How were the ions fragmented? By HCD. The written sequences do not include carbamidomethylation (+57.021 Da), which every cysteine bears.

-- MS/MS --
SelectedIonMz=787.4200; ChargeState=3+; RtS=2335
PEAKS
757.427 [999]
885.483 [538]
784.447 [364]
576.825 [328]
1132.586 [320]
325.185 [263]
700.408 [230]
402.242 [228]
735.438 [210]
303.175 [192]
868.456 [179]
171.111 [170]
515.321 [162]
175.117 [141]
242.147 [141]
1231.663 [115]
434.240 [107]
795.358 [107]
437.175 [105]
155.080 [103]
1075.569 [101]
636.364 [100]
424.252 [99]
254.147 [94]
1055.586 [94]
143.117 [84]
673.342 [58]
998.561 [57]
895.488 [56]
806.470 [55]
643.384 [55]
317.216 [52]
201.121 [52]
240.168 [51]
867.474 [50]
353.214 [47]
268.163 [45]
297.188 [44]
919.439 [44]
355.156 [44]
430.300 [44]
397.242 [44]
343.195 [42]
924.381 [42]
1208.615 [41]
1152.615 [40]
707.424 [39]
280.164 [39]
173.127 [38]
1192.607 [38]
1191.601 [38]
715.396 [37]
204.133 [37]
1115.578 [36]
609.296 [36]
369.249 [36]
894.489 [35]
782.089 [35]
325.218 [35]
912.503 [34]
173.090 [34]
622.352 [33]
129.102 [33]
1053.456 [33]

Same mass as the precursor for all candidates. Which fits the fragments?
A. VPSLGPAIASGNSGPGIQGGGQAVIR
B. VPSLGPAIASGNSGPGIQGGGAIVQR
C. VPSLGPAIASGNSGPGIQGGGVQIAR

Selected: B, VPSLGPAIASGNSGPGIQGGGAIVQR.

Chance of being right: 99%
Assigned peaks:
757.43: y8
885.48: y9
576.83: y12^2
325.19: int(GPGI)
700.41: y7
402.24: y3
735.44: b8
303.18: y2
868.46: y9-NH3
171.11: int(LG)
515.32: y4
175.12: y1
242.15: int(IQ)
155.08: int(GP)
1055.59: y11
143.12: int(LG-CO)
998.56: y10
806.47: b9
643.38: y6
201.12: int(SL)
353.21: int(PAIA)
268.16: int(LGP)
397.24: b4
343.20: int(AIAS)
1208.62: b14
173.13: int(SL-CO)
1192.61: b14-NH3 iso1
1191.60: b14-NH3
369.25: a4
622.35: b7